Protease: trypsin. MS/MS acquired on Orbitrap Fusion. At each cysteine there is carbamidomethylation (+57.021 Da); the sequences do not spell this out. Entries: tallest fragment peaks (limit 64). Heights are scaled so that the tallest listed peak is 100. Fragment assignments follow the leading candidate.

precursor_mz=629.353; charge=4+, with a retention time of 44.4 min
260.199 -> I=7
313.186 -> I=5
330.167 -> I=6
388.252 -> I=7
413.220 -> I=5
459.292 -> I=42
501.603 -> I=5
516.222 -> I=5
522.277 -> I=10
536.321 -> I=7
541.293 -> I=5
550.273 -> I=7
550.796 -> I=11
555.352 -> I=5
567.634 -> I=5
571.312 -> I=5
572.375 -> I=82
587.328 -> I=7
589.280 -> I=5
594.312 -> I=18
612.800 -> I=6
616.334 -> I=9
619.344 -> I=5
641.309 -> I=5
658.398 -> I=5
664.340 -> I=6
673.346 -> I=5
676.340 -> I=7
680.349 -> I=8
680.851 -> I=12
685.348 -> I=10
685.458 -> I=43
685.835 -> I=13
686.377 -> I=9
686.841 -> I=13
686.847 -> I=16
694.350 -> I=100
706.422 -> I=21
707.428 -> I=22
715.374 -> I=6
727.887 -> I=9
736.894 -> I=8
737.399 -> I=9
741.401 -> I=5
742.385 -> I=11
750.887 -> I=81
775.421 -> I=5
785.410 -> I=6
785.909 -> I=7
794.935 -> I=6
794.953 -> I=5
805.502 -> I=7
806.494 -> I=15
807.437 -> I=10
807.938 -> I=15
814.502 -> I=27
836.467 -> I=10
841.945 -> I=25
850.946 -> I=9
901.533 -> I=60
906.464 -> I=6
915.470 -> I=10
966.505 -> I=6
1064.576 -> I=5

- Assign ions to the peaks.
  {"y2": 260.199, "internal IAQ": 313.186, "internal LSE": 330.167, "y3": 388.252, "b4": 413.220, "y4": 459.292, "a5": 522.277, "b5": 550.273, "b10++": 550.796, "y5-NH3": 555.352, "b16+++": 567.634, "y5": 572.375, "b11++": 594.312, "b13-H2O++": 685.348, "y6": 685.458, "b13-NH3++": 685.835, "b13++": 694.350, "b14-NH3++": 742.385, "b14++": 750.887, "b7": 775.421, "b15++": 807.437, "b15++ isotope": 807.938, "y7": 814.502, "b16-H2O++": 841.945, "b16++": 850.946, "y8": 901.533, "b17-H2O++": 906.464, "b17++": 915.470}

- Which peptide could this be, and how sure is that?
  NQGLHPKPIDSAELLSEIIAQIK
Chance of being right: 0.99
Runners-up: n/a

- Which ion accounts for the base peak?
  m/z 694.350 is labelled b13++, which refers to the first 13 residues (NQGLHPKPIDSAE), charge 2+.